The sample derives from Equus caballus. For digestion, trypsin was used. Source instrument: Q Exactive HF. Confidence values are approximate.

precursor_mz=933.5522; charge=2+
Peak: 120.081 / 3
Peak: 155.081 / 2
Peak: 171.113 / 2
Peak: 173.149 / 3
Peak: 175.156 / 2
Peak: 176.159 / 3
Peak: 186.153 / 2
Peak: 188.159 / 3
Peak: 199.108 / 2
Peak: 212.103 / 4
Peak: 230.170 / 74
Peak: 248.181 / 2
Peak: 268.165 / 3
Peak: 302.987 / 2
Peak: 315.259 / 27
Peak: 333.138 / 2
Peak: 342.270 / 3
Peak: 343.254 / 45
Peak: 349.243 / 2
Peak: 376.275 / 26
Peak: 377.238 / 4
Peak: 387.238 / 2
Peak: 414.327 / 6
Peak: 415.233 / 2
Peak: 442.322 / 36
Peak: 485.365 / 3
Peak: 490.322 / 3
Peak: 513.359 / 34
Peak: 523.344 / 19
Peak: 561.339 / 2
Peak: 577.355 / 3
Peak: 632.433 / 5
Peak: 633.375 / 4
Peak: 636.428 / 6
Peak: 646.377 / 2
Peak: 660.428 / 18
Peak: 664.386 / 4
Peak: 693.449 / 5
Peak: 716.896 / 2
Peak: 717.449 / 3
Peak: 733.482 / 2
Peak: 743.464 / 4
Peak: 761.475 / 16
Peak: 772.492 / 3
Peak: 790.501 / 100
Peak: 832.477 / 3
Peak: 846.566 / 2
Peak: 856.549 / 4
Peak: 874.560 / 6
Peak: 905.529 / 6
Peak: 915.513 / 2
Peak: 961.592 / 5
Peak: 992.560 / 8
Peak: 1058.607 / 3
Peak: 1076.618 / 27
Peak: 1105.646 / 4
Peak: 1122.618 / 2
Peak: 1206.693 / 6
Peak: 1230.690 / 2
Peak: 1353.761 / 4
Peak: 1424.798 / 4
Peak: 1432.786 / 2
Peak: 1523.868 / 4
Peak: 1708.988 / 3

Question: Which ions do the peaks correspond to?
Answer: 376.275 (y(1) +K(+229.16)); 523.344 (y(2) +F); 636.428 (y(3) +L); 693.449 (y(4) +G); 790.501 (y(5) +P); 905.529 (y(6) +D); 992.560 (y(7) +S); 1105.646 (y(8) +L); 1206.693 (y(9) +T); 1353.761 (y(10) +F); 1424.798 (y(11) +A); 1523.868 (y(12) +V); 343.254 (b(1) +(+229.16)-I); 442.322 (b(2) +V); 513.359 (b(3) +A); 660.428 (b(4) +F); 761.475 (b(5) +T); 874.560 (b(6) +L); 961.592 (b(7) +S); 1076.618 (b(8) +D); 1230.690 (b(10) +PG); 743.464 (b(5)-H2O); 856.549 (b(6)-H2O); 1058.607 (b(8)-H2O); 315.259 (a(1)); 414.327 (a(2)); 485.365 (a(3)); 632.433 (a(4)); 733.482 (a(5)); 846.566 (a(6)); 155.081 (int PG); 171.113 (int VA); 268.165 (int PGL); 415.233 (int PGLF); 120.081 (imm. F); 230.170 (tag ion)

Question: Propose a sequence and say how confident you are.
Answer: (+229.16)-IVAFTLSDPGLFK(+229.16)
Assignment confidence: very strong, 99%
Also possible: none in contention

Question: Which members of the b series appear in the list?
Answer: b1, b2, b3, b4, b5, b6, b7, b8 and b10.

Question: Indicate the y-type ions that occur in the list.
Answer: y1, y2, y3, y4, y5, y6, y7, y8, y9, y10, y11 and y12.

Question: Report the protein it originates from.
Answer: Aspartate aminotransferase, cytoplasmic (GOT1, P08906), residues 306 to 318; it is shared, with other genes numbering 1.